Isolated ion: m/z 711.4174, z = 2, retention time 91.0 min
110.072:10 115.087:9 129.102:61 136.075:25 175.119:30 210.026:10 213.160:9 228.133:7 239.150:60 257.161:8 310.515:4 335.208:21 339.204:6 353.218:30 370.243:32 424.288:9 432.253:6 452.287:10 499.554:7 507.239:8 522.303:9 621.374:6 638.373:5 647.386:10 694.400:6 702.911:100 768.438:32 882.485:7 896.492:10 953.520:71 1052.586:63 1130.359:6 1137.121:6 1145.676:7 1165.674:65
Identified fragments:
953.520: y8+
1165.674: y10+
1052.586: y9+
239.150: b2-H2O+
370.243: b3+
768.438: y6+
353.218: b3-NH3+
175.119: y1+
896.492: y7+
647.386: y11++
452.287: b4-NH3+
522.303: y4+
213.160: int LV
257.161: b2+
621.374: y5+
Proposed peptides:
1. QKLVGQFVTFVR (firm, 99%)
Modifications: none | Molecular formula: C67H108N18O16 | Mass error: +0.8 ppm | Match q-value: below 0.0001 | Protein: Staphylococcal nuclease domain-containing protein 1 (tsn-1, Q19328) | Protein positions: 89-100

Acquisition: Source species: Caenorhabditis elegans. The sample: material: whole worms; extract: tryptic digest of worm lysate. Protease: trypsin. MS instrument: Q Exactive.